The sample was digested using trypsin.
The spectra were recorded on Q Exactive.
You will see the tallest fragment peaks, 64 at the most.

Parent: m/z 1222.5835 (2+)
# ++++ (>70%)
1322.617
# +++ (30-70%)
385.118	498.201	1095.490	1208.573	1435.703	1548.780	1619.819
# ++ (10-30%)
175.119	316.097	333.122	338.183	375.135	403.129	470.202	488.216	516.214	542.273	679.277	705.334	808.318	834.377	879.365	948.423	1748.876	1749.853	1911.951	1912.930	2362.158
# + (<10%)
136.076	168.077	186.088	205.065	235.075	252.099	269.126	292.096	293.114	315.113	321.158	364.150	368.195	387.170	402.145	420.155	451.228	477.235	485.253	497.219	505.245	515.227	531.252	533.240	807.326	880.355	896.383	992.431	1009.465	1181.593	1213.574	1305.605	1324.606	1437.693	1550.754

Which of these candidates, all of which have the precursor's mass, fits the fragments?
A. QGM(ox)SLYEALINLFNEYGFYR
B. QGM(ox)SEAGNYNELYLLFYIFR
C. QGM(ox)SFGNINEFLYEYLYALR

Option: A; peptide: QGM(ox)SLYEALINLFNEYGFYR.

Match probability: 99%
Assignments: y1 at 175.119 | y2 at 338.183 | y3 at 485.253 | y4 at 542.273 | y5 at 705.334 | y6 at 834.377 | y7 at 948.423 | y8 at 1095.490 | y9 at 1208.573 | y10 at 1322.617 | y11 at 1435.703 | y12 at 1548.780 | y13 at 1619.819 | y14 at 1748.876 | b2 at 186.088 | b3 at 333.122 | b4 at 420.155 | b5 at 533.240 | b8 at 896.383 | b9 at 1009.465 | y2-NH3 at 321.158 | b2-H2O at 168.077 | b3-CH4SO at 269.126 | b3-H2O at 315.113 | b3-NH3 at 316.097 | b4-H2O at 402.145 | b4-NH3 at 403.129 | b5-H2O at 515.227 | b5-NH3 at 516.214 | b6-NH3 at 679.277 | b7-NH3 at 808.318 | b8-NH3 at 879.365 | b9-NH3 at 992.431 | a5 at 505.245 | precursor-H2O^2+ at 1213.574 | internal-GM(ox) at 205.065 | internal-M(ox)S at 235.075 | internal-GM(ox)S at 292.096 | internal-YE at 293.114 | internal-YEA at 364.150 | internal-LYEA at 477.235 | Y immonium at 136.076